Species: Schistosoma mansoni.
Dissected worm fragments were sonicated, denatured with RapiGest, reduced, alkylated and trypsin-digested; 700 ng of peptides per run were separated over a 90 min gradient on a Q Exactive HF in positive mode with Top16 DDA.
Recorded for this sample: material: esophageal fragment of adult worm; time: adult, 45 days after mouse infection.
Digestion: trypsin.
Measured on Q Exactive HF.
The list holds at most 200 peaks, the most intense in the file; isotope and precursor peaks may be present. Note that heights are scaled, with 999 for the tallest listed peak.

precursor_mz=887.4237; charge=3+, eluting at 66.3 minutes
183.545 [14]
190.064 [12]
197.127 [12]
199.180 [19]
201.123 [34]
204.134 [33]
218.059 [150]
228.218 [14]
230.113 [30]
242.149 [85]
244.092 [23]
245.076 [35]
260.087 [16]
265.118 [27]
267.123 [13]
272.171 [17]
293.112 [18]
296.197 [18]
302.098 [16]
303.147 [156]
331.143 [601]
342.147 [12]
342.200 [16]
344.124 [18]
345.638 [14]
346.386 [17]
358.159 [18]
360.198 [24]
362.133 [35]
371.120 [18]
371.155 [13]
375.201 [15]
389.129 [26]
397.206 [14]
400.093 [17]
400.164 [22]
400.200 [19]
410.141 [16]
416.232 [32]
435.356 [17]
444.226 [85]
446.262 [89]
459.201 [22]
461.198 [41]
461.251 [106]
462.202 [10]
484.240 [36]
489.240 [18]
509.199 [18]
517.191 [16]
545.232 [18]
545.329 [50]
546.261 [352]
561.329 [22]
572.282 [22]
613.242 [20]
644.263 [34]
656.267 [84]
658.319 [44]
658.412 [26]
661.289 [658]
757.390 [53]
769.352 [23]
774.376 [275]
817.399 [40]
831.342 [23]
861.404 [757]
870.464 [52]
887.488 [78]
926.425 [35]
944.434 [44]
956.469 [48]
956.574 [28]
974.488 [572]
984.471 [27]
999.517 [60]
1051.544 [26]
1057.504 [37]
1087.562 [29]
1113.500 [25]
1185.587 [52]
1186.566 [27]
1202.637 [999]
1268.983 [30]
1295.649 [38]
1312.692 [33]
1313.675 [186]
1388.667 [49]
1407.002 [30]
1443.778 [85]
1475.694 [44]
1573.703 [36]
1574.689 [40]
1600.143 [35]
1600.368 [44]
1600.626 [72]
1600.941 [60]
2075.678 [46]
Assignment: TQSGSPSEGILQSGDEILSIN(deam)GENAR
Confidence: secure, 99%
Chemical formula: C108H178N32O46 | Error: -3.0 ppm | Intensity explained: 54% | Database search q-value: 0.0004 | Neutral mass: 2659.249 Da
Fragment matches: 201.123 internal LS; 230.113 b2; 242.149 internal LQ; 244.092 internal EN; 245.076 internal DE; 260.087 internal SGD; 265.118 y5-NH3++; 302.098 internal GDE; 331.143 y6++; 358.159 internal DEI; 360.198 y3; 371.155 internal PSEG; 389.129 internal SGDE; 461.198 b5; 462.202 b5 13C; 484.240 internal PSEGI; 489.240 y4; 546.261 y5; 644.263 y6-NH3; 661.289 y6; 774.376 y7; 831.342 b9; 861.404 y8; 926.425 b10-H2O; 944.434 b10; 956.469 y9-H2O; 974.488 y9; 1057.504 b11; 1087.562 y10; 1185.587 b12; 1388.667 y13; 1475.694 y14; 1573.703 b16